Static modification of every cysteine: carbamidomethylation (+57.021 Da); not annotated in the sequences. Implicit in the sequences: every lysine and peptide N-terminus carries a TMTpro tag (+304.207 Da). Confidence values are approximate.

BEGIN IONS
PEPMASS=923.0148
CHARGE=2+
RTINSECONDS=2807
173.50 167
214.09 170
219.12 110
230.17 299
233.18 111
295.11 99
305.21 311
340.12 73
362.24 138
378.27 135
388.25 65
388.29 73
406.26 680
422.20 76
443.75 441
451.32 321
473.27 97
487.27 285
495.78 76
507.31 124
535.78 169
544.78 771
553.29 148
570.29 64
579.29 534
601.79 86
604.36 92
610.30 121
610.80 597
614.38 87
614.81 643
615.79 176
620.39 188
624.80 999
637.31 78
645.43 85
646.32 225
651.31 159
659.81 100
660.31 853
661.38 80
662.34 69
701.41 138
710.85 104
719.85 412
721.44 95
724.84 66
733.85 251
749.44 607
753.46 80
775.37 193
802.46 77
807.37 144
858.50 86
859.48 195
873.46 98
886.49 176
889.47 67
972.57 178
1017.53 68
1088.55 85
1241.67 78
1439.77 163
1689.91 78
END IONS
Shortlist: {"TPTGPDLGTSYK": 0.99}
Modifications: only the fixed ones | Formula: C70[13C]14H135N15[15N]4O26 | Monoisotopic mass: 1844.0177 Da | Precursor mass error: -1.4 ppm | Intensity explained: 19% | Backbone bonds with an ion: 9 of 11 | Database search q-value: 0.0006 | Neutral mass: 1844.015 Da | Order not fixed by the main ion series: P2-T3, P5-D6
Labelled peaks:
mz,ion
305.21,tag ion
378.27,a(1)
406.26,b(1)
451.32,y(1)
604.36,b(3)
614.38,y(2)
661.38,b(4)
701.41,y(3)
802.46,y(4)
859.48,y(5)
873.46,b(6)
972.57,y(6)
1241.67,y(9)
1439.77,y(11)

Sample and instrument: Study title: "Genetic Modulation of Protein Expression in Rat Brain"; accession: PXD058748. Derived from Rattus norvegicus. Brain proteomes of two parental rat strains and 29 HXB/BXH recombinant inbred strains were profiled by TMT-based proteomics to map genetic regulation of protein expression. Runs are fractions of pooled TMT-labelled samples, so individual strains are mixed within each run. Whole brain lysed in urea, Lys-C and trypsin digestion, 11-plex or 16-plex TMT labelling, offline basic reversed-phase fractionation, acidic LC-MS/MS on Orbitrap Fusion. Conditions of this sample: material: whole brain. Digestion protease: trypsin. Peptides were fragmented with HCD and the spectra were recorded on Orbitrap Fusion.